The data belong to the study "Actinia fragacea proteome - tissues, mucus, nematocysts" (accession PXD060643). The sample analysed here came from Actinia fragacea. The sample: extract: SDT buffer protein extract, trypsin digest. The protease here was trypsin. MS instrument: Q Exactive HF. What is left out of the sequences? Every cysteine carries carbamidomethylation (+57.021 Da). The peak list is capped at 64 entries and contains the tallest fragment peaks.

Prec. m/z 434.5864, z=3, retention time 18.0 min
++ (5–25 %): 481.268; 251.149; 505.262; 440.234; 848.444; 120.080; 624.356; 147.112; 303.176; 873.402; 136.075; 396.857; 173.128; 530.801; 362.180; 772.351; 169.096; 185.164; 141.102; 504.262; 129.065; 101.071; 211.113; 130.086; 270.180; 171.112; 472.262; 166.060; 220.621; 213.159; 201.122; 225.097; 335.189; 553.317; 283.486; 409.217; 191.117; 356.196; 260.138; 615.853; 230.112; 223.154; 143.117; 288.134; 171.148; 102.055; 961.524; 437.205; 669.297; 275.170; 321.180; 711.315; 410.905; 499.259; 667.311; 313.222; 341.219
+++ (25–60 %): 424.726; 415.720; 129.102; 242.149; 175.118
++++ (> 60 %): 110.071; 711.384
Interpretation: AGLVLHSAIHGAR - 0.99
PTMs: none; Calculated monoisotopic mass: 1300.7364 Da; Precursor mass error: +0.7 ppm; Intensity explained: 64%; Cleavages seen: 11 of 12; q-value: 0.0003; Source protein: Alpha-adducin-like (LOC116296815, A0A6P8HWJ8); Location: 192-204; Observed mass: 1300.737 Da
Matched peaks:
ion	m/z
y1	175.118
y3	303.176
y4	440.234
y4^2	220.621
y5	553.317
y6	624.356
y7	711.384
y7^2	356.196
y8	848.444
y8^2	424.726
y9	961.524
y9^2	481.268
y10^2	530.801
y12^2	615.853
y12^3	410.905
b2	129.065
b3	242.149
b4	341.219
y8-H2O^2	415.720
y9-H2O^2	472.262
a2	101.071
a4	313.222
internal-GL-CO	143.117
internal-GL	171.112
internal-LV-CO	185.164
internal-LV	213.159
internal-LH-CO	223.154
internal-HS	225.097
internal-LH	251.149
internal-GLV	270.180
internal-LHSA	409.217
H immonium	110.071